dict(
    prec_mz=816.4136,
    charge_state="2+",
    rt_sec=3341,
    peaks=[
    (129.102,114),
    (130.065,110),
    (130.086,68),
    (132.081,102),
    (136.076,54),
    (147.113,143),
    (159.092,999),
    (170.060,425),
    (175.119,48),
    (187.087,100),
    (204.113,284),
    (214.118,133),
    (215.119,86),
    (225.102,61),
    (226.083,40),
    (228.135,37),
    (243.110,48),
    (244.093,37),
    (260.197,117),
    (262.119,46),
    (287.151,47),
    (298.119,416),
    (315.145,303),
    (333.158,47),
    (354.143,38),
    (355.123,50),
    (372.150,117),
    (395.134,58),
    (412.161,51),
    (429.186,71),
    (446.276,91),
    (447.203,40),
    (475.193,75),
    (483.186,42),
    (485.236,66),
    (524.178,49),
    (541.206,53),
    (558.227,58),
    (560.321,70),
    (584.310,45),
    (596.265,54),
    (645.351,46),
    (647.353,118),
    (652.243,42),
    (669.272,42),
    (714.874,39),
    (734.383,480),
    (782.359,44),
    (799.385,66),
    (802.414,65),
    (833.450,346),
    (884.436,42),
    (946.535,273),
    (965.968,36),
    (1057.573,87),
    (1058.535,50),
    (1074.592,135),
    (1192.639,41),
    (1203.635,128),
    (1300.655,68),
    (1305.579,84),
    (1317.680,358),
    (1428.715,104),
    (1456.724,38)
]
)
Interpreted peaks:
- 147.113: y1 +K
- 260.197: y2 +I
- 446.276: y3 +W
- 560.321: y4 +N
- 647.353: y5 +S
- 734.383: y6 +S
- 833.450: y7 +V
- 946.535: y8 +L
- 1074.592: y9 +Q
- 1203.635: y10 +E
- 1317.680: y11 +N
- 315.145: b2 +WQ
- 429.186: b3 +N
- 558.227: b4 +E
- 129.102: y1-H2O
- 130.086: y1-NH3
- 1057.573: y9-NH3
- 1300.655: y11-NH3
- 1428.715: y12-NH3
- 298.119: b2-NH3
- 412.161: b3-NH3
- 541.206: b4-NH3
- 287.151: a2
- 226.083: int NE-H2O
- 243.110: int QN
- 244.093: int NE
- 354.143: int QNE-H2O
- 372.150: int QNE
- 475.193: int SSNW
- 485.236: int NEQL
- 159.092: immonium W
Sequences that fit:
  WQNEQLVSSNWIK	0.99
Mods: none; Elemental formula: C74H110N20O22; Precursor mass error: +1.4 ppm; Intensity explained: 67%; Backbone bonds with an ion: 11 of 12; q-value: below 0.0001

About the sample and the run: Organism(s): Maribacter sp. MAR_2009_72. The study asks how particle-associated Maribacter strains degrade laminarin without a canonical polysaccharide utilization locus. Maribacter sp. MAR_2009_72 was grown on limiting casamino acids alone or with added laminarin, glucose or galactose, in triplicate cultures, and whole-cell proteomes were compared. Recorded for this sample: strain: MAR_2009_72 (DSM 29384); material: cells; medium: HaHa_100V with 0.3 g/L casamino acids; treatment: galactose; dose: 2 g/L; time: harvest at OD600 0.25. Protease used: trypsin. The instrument in this experiment was Q Exactive HF; ions were fragmented by HCD.